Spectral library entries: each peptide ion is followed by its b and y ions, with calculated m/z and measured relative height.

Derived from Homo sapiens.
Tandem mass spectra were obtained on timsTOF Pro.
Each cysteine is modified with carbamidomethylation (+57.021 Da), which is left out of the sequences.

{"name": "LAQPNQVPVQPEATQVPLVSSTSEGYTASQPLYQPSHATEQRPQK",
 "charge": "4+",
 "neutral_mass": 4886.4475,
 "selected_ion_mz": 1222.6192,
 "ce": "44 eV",
 "peakList": [[1594.286,0.14,"y(29)++"],[1075.589,0.13,"b(10)+"],[947.531,0.32,"b(9)+"],[890.460,0.48,"y(15)++"],[751.410,1.00,"b(7)+"],[656.384,0.16,"y(5)+"],[652.341,0.36,"b(6)+"],[524.283,0.76,"b(5)+"],[313.187,0.39,"b(3)+"]]}

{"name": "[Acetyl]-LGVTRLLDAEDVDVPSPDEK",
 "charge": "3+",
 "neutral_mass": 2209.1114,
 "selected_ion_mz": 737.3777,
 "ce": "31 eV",
 "peakList": [[999.505,0.15,"y(18)++"],[967.989,0.09,"b(18)++"],[899.447,0.37,"y(16)++"],[771.388,0.14,"y(7)+"],[672.320,0.42,"y(6)+"],[613.325,0.22,"b(11)++"],[555.811,0.04,"b(10)++"],[550.759,1.00,"y(10)++"],[488.235,0.34,"y(4)+"],[386.198,0.45,"y(7)++"]]}

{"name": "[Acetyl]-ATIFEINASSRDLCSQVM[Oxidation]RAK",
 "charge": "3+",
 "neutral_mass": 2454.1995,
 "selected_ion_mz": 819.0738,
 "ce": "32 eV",
 "peakList": [[1119.536,0.35,"b(19)++"],[1108.560,0.77,"y(9)+"],[1064.517,1.00,"y(18)++"],[1041.485,0.64,"b(18)++"],[990.983,0.63,"y(17)++"],[926.462,0.74,"y(16)++"],[918.433,0.17,"b(16)++"],[869.920,0.73,"y(15)++"],[777.380,0.60,"y(13)++"],[328.187,0.51,"b(3)+"]]}

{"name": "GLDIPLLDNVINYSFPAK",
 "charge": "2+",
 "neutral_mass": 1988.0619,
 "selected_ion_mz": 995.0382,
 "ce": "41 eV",
 "peakList": [[1493.800,0.57,"y(13)+"],[1380.716,0.10,"y(12)+"],[1267.632,0.70,"y(11)+"],[1050.583,0.66,"b(10)+"],[1038.562,0.49,"y(9)+"],[951.515,0.72,"b(9)+"],[939.493,0.60,"y(8)+"],[826.409,0.45,"y(7)+"],[722.445,0.53,"b(7)+"],[609.361,0.99,"b(6)+"],[549.303,1.00,"y(5)+"],[496.277,0.37,"b(5)+"],[399.224,0.96,"b(4)+"],[315.203,0.89,"y(3)+"],[286.140,0.96,"b(3)+"]]}

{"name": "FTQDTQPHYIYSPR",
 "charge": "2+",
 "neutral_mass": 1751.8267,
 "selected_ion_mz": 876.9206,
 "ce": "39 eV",
 "peakList": [[1394.638,0.32,"b(11)+"],[1261.632,0.09,"y(10)+"],[1231.574,0.40,"b(10)+"],[1160.585,0.49,"y(9)+"],[1118.490,0.32,"b(9)+"],[1032.526,1.00,"y(8)+"],[935.473,0.17,"y(7)+"],[798.414,0.92,"y(6)+"],[721.315,0.96,"b(6)+"],[635.351,0.83,"y(5)+"],[593.257,0.21,"b(5)+"],[522.267,0.38,"y(4)+"],[492.209,0.57,"b(4)+"],[359.204,0.47,"y(3)+"],[249.123,0.62,"b(2)+"]]}

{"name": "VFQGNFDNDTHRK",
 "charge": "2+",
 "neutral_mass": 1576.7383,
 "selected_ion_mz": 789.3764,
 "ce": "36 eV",
 "peakList": [[1331.609,0.53,"y(11)+"],[1203.550,0.10,"y(10)+"],[885.417,0.46,"y(7)+"],[770.390,0.51,"y(6)+"],[546.267,0.94,"b(5)+"],[541.320,0.53,"y(4)+"],[440.273,0.83,"y(3)+"],[303.214,0.70,"y(2)+"],[247.144,1.00,"b(2)+"]]}

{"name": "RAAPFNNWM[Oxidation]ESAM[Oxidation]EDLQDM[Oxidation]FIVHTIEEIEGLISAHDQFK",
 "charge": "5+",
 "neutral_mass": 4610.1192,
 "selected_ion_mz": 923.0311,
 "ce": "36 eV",
 "peakList": [[1233.547,0.77,"b(10)+"],[957.469,0.34,"b(8)+"],[771.390,0.84,"b(7)+"],[674.326,0.69,"y(5)+"],[617.277,1.00,"b(10)++"]]}

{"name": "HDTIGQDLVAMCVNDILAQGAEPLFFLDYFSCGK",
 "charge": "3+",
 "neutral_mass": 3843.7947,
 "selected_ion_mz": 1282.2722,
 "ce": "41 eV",
 "peakList": [[1493.713,0.31,"y(12)+"],[1283.577,0.45,"y(10)+"],[1281.620,0.70,"b(24)++"],[1252.612,0.13,"y(22)++"],[1203.078,0.30,"y(21)++"],[1181.562,0.38,"b(11)+"],[1176.552,0.32,"b(22)++"],[1136.508,0.24,"y(9)+"],[1112.030,0.53,"b(21)++"],[1088.543,0.57,"y(19)++"],[1050.521,0.49,"b(10)+"],[1048.001,0.54,"b(19)++"],[1032.001,0.37,"y(18)++"],[983.972,0.73,"b(18)++"],[979.484,0.22,"b(9)+"],[975.459,0.41,"y(17)++"],[939.940,0.77,"y(16)++"],[891.911,0.73,"b(16)++"],[876.356,0.48,"y(7)+"],[847.400,0.66,"y(14)++"],[767.332,0.83,"b(7)+"],[761.329,0.17,"y(6)+"],[747.360,0.65,"y(12)++"],[671.300,1.00,"b(12)++"],[652.305,0.24,"b(6)+"],[598.265,0.44,"y(5)+"],[451.197,0.34,"y(4)+"]]}